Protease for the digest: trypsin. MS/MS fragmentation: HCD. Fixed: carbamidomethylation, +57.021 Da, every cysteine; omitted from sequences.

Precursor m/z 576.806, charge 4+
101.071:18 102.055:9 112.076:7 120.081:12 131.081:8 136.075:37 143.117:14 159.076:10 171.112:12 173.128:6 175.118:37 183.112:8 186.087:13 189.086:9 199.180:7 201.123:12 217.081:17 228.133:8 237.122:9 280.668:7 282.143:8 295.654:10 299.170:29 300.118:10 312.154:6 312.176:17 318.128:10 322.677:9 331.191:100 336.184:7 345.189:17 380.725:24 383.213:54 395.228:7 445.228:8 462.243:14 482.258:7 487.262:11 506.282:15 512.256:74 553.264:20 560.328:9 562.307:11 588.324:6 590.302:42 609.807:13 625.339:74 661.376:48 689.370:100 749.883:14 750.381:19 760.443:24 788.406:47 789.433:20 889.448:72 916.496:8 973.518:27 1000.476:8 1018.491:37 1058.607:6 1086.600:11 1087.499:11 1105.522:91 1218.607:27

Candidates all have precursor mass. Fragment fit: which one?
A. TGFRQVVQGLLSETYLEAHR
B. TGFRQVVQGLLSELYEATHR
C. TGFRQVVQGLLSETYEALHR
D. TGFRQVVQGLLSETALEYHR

Answer: A (TGFRQVVQGLLSETYLEAHR). b and y ions matched: 23 for A, 19 for B, 21 for C and 20 for D.

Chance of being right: 0.99
Marked peaks: immonium Q (101.071) | immonium E (102.055) | immonium F (120.081) | a2 (131.081) | immonium Y (136.075) | int(GL-CO) (143.117) | b2 (159.076) | int(GL) (171.112) | int(LS-CO) (173.128) | y1 (175.118) | int(LS-H2O) (183.112) | int(QG) (186.087) | int(SE-CO) (189.086) | int(LS) (201.123) | int(SE) (217.081) | int(QV) (228.133) | b5(2+) (295.654) | int(QGL) (299.170) | int(SET-H2O) (300.118) | y2 (312.176) | int(SET) (318.128) | b6-H2O(2+) (336.184) | b6(2+) (345.189) | y3 (383.213) | y7(2+) (445.228) | b4 (462.243) | b9(2+) (487.262) | y4 (512.256) | y9(2+) (553.264) | a5 (562.307) | b5 (590.302) | y10(2+) (609.807) | y5 (625.339) | a6 (661.376) | b6 (689.370) | y13-H2O(2+) (749.883) | y13-NH3(2+) (750.381) | y6 (788.406) | y7 (889.448) | b8 (916.496) | b9 (973.518) | y8-H2O (1000.476) | y8 (1018.491) | a10 (1058.607) | b10 (1086.600) | y9 (1105.522) | y10 (1218.607)